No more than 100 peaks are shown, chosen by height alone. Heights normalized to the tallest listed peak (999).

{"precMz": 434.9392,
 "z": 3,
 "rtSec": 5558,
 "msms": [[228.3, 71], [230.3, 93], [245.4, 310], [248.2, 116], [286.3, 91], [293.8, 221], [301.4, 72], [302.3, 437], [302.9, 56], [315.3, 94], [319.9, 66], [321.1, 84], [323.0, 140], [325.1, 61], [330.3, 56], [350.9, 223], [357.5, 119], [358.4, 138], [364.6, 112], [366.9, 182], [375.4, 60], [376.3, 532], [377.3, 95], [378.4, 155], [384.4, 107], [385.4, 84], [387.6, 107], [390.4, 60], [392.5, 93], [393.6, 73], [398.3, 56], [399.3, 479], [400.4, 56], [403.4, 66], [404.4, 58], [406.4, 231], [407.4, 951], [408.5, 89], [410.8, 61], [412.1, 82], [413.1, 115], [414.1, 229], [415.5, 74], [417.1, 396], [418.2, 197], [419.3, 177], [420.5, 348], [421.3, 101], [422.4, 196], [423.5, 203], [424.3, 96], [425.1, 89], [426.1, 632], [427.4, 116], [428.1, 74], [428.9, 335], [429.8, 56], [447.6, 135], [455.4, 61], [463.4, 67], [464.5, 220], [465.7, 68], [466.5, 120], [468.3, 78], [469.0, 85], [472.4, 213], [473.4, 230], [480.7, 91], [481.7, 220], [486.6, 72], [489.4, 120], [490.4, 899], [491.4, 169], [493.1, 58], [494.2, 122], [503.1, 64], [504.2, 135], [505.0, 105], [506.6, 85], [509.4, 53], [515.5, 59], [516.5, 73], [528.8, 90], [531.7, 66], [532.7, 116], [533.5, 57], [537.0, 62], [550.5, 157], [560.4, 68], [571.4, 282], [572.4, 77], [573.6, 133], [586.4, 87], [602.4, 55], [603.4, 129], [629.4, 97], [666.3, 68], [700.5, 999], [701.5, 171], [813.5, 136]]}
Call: [TMT6plex]-ELVELNK[TMT6plex] - 90%
Modified residues: a TMT 6/10/11-plex tag on the N-terminus and a TMT 6/10/11-plex tag on K7
Source protein: Chromosome-associated kinesin KIF4A (KIF4A, O95239)
Protein's organism: Homo sapiens
Measured neutral mass: 1301.796 Da
Fragment annotation: 376.3 -> y1; 490.4 -> y2; 603.4 -> y3; 302.3 -> y3++; 366.9 -> y4++; 472.4 -> b2; 571.4 -> b3; 700.5 -> b4; 350.9 -> b4++; 813.5 -> b5; 407.4 -> b5++; 586.4 -> y3-NH3; 428.9 -> parent-H2O+++; 377.3 -> y1 13C; 491.4 -> y2 13C; 572.4 -> b3 13C; 701.5 -> b4 13C

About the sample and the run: This sample is of Homo sapiens origin. The protein sample was treated with trypsin for digestion. For these measurements the instrument was Orbitrap Fusion Lumos and fragmentation was done by CID. MS2 resolution: low (0.5 m/z tolerance).